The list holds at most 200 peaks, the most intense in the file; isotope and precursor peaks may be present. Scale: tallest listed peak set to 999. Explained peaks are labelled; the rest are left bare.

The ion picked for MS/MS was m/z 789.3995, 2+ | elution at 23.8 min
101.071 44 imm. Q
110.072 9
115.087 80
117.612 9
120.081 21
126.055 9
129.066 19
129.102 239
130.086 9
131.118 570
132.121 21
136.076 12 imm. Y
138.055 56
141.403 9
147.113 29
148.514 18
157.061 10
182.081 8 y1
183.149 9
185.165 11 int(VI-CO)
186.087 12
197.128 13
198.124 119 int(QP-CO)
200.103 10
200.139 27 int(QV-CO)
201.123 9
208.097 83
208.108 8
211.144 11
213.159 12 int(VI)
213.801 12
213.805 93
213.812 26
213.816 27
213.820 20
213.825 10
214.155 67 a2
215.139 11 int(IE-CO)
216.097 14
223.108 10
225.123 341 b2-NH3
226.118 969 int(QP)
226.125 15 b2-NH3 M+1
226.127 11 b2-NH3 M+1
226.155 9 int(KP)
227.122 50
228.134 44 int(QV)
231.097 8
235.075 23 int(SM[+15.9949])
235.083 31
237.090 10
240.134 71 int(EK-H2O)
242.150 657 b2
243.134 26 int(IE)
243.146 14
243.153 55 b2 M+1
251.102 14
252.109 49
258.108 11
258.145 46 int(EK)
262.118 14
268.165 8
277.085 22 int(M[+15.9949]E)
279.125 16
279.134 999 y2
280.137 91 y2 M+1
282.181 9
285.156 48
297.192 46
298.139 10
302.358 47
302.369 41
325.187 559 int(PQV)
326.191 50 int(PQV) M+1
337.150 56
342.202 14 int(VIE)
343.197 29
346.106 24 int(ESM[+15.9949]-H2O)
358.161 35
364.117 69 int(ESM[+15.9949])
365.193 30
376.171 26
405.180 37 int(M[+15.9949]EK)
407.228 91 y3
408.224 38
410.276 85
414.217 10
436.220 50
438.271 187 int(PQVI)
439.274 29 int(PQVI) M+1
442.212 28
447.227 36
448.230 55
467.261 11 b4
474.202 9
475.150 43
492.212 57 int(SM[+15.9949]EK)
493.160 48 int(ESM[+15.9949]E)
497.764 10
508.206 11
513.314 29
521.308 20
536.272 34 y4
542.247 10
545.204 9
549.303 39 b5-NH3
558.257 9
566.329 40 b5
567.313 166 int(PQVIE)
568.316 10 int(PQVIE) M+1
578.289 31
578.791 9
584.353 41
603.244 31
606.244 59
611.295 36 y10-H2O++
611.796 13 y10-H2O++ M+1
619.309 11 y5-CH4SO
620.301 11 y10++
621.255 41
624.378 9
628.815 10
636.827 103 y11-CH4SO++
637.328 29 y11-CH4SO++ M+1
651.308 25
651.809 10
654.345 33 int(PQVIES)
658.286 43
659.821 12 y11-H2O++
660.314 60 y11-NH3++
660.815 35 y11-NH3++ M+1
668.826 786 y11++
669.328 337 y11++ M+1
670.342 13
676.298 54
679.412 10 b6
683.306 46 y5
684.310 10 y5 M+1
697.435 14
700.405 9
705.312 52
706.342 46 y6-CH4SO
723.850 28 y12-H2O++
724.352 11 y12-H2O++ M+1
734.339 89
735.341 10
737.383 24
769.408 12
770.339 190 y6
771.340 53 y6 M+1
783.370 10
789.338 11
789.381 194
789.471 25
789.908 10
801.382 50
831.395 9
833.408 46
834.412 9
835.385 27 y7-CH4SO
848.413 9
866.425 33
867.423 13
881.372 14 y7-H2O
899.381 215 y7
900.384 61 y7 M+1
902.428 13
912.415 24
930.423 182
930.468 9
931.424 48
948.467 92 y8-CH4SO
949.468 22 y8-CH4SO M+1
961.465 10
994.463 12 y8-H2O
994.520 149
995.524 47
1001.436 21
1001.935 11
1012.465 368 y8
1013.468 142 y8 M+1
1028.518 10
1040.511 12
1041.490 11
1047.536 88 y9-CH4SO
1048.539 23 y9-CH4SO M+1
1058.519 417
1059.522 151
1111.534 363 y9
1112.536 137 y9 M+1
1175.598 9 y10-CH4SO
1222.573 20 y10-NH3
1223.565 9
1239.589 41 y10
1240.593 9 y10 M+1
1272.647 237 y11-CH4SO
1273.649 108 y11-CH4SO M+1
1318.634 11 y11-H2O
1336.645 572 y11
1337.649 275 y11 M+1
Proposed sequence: LQPQVIESM[+15.9949]EKPY (0.99)
Modified residues: oxidation on M9; Molecular formula: C70H112N16O23S; Calculated monoisotopic mass: 1576.7807 Da; Error: +2.4 ppm; Explained intensity: 68%; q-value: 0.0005; Cleavage: one end was not made by the enzyme; Order not shown by the fragments: L1-Q2

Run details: Sample organism: Legionella pneumophila. The enzyme used for digestion was trypsin. Instrument: Q Exactive (fragmentation by HCD).